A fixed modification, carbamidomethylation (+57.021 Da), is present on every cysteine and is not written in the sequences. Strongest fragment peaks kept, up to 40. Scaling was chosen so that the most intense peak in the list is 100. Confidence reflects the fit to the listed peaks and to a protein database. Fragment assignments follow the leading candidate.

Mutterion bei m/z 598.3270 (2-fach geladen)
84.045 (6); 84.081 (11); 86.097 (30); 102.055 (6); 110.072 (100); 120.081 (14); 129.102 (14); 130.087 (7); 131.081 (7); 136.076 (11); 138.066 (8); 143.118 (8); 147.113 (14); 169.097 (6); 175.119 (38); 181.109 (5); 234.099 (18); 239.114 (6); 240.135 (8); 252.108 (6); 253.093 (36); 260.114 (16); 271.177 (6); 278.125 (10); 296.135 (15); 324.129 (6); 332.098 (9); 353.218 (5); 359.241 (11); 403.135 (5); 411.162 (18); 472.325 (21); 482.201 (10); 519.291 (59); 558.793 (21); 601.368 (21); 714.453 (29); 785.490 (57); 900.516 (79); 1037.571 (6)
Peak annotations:
y1: 175.119
y3: 359.241
y4: 472.325
y5: 601.368
y6: 714.453
y7: 785.490
y8: 900.516
y9: 1037.571
y9++: 519.291
b3: 296.135
b4: 411.162
b5: 482.201
y2-NH3: 271.177
b3-H2O: 278.125
a2: 131.081
internal TH: 239.114
internal HD: 253.093
internal HDA: 324.129
E-H2O immonium: 84.045
L/I immonium: 86.097
E immonium: 102.055
H immonium: 110.072
Call: GTHDALEIAIR, very strong
Elemental formula: C51H86N16O17
Calculated monoisotopic mass: 1194.6357 Da
Explained intensity: 76%
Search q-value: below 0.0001

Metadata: The study covers Caenorhabditis elegans and Homo sapiens. Enzyme used for proteolysis: trypsin. Mass spectrometer: Q Exactive HF. Fragmentation method: HCD.